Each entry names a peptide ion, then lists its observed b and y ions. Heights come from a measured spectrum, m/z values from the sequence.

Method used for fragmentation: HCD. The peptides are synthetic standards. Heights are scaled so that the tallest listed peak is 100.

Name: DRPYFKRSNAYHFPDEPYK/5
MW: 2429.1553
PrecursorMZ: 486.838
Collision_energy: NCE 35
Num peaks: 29
147.113 67 y1
204.118 14 y3++
272.135 20 b2
310.176 33 y2
321.843 1 b7+++
369.188 8 b3
374.679 69 y6++
407.229 75 y3
448.213 5 y7++
466.902 4 b11+++
482.262 3 b7++
512.588 74 b12+++
532.251 15 b4
536.271 18 y4
561.611 18 b13+++
582.799 4 b9++
584.622 4 y14+++
593.962 9 b14+++
618.318 19 b10++
632.304 46 b15+++
633.644 5 y15+++
651.298 21 y5
675.318 21 b16+++
687.999 2 y16+++
699.849 100 b11++
748.351 41 y6
768.379 35 b12++
841.913 12 b13++
895.420 3 y7

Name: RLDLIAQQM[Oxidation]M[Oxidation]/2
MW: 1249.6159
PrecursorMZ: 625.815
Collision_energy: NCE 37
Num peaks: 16
166.053 72 y1
270.192 5 b2
306.197 3 b5++
313.089 59 y2
341.716 7 b6++
385.219 77 b3
405.745 3 b7++
441.147 10 y3
498.303 73 b4
569.206 2 y4
611.388 100 b5
640.243 2 y5
682.425 72 b6
810.483 78 b7
938.542 50 b8
1085.577 4 b9

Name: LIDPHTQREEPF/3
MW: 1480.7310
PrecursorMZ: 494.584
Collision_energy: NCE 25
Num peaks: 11
166.086 2 y1
227.175 12 b2
263.139 12 y2
342.202 10 b3
522.249 25 y8++
570.775 100 y9++
610.307 3 b10++
628.289 42 y10++
684.831 27 y11++
805.384 1 y6
906.432 4 y7

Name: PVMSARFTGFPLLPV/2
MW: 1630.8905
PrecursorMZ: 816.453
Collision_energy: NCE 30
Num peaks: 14
197.128 5 b2
215.139 100 y2
328.223 7 y3
474.242 2 b9++
538.360 3 y5
547.776 13 b10++
596.303 25 b11++
652.845 10 b12++
709.387 1 b13++
890.455 1 b8
947.477 3 b9
1094.545 22 b10
1304.682 11 b12
1417.766 29 b13

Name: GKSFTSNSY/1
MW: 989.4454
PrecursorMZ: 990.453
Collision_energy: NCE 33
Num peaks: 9
186.124 85 b2
269.113 40 y2
273.156 49 b3
383.156 35 y3
420.224 88 b4
521.272 85 b5
608.304 60 b6
722.347 100 b7
809.379 73 b8